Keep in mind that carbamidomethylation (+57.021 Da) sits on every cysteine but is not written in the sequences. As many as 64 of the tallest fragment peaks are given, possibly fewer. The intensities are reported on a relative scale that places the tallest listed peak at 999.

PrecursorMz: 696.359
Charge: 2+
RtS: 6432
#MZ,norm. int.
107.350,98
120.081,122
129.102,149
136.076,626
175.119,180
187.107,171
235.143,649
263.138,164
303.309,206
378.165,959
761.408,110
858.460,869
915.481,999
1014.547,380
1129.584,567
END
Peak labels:
y(1) +R: 175.119
y(6): 761.408
y(7) +P: 858.460
y(8) +G: 915.481
y(9) +V: 1014.547
y(10) +D: 1129.584
b(2) +VY: 263.138
b(3) +D: 378.165
a(2): 235.143
imm F: 120.081
imm Y: 136.076
Top candidate: VYDVGPGPVWFR - 99%
Modifications: none; Elemental formula: C68H94N16O16; Source protein: Deleted in malignant brain tumors 1 protein (DMBT1, A0A2B4S8Z0); Species: Stylophora pistillata; Measured neutral mass: 1390.703 Da; Residues the ladder does not order: V1-Y2, G7-F11

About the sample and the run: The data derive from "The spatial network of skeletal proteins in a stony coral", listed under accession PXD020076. The sample was sourced from Stylophora pistillata. Conditions of this sample: material: skeleton (cleaned skeletal powder); treatment: BS3 cross-linking; extract: EDTA-soluble skeletal organic matrix. The digest was prepared with trypsin. Spectra were acquired on Q Exactive HF.